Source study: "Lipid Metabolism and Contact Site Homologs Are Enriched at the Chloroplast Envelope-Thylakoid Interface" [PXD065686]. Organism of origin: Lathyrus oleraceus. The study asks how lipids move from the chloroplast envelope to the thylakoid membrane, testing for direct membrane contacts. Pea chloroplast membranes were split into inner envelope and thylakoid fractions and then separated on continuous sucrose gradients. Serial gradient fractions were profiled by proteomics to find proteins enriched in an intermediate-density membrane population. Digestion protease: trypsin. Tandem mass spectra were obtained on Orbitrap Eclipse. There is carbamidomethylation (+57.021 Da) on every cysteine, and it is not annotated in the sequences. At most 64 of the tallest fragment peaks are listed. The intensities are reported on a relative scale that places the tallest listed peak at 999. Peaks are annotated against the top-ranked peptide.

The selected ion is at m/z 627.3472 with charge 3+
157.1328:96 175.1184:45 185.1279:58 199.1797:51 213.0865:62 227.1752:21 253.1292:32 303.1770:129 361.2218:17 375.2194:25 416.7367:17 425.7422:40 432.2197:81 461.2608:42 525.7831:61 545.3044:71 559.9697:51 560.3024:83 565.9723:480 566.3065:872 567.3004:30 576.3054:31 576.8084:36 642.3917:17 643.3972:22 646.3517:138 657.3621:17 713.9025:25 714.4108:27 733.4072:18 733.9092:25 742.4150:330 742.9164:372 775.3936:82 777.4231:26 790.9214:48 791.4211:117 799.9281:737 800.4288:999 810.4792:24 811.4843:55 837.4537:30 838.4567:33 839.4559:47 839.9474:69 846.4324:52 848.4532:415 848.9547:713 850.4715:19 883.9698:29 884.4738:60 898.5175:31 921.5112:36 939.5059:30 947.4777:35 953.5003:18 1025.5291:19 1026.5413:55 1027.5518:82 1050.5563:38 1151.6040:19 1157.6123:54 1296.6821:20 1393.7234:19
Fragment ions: 175.12 y1, 303.18 y2, 432.22 y3, 545.30 y4, 646.35 y5, 775.39 y6, 846.43 y7, 947.48 y8, 1157.61 y10, 657.36 y11 2+, 713.90 y12 2+, 742.42 y13 2+, 799.93 y14 2+, 848.45 y15 2+, 565.97 y15 3+, 883.97 y16 2+, 185.13 b2, 1296.68 y11-NH3, 733.41 y13-H2O 2+, 790.92 y14-H2O 2+, 791.42 y14-NH3 2+, 839.46 y15-H2O 2+, 839.95 y15-NH3 2+, 157.13 a2, 566.31 y15 3+ isotope, 714.41 y12 2+ isotope, 733.91 y13-H2O 2+ isotope, 742.92 y13 2+ isotope, 800.43 y14 2+ isotope, 848.95 y15 2+ isotope, 884.47 y16 2+ isotope
ID: IAPN(deam)GIRPLTAETIEQR
Assignment confidence: high
Precursor error: +1.8 ppm | Intensity explained: 84% | Cleavages seen: 15 of 16 | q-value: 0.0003 | Species: Pisum sativum | Residues the ladder does not order: P8-L9